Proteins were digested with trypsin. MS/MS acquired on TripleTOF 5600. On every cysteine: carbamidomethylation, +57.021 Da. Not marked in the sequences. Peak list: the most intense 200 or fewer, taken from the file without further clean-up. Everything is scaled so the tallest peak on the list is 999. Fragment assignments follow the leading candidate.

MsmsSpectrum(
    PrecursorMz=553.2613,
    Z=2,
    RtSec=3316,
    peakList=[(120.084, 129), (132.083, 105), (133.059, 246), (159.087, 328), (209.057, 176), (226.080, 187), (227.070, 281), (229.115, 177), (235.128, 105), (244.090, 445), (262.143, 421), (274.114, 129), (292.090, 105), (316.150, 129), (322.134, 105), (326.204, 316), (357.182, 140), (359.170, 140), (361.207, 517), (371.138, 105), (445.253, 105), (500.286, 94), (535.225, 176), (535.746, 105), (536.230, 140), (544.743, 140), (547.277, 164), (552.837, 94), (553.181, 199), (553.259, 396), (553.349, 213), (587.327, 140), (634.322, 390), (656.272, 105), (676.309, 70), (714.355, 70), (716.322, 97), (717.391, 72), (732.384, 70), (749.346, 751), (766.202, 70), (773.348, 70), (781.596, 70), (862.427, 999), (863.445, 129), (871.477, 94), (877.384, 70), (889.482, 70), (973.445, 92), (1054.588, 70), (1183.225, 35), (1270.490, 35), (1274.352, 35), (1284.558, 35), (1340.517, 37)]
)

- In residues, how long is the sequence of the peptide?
  Peptide length = 9 residues.

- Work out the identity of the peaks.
  - y(2), 262.143
- y(3), 361.207
- y(4), 547.277
- y(5), 634.322
- y(6), 749.346
- y(7), 862.427
- b(2), 244.090
- b(3), 357.182
- y(8)-NH3, 973.445
- b(2)-H2O, 226.080
- b(2)-NH3, 227.070
- prec-NH3 2+, 544.743
- prec 2+, 553.259
- internal LDS, 316.150

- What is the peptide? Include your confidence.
  DQLDSWVDK
Certainty: near certain
Not ruled out: -

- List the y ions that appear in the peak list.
  y2, y3, y4, y5, y6 and y7.

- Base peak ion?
  You are looking at y(7) at m/z 862.427, which corresponds to the last 7 residues (LDSWVDK), charge 1+.

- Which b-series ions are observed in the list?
  b2 and b3.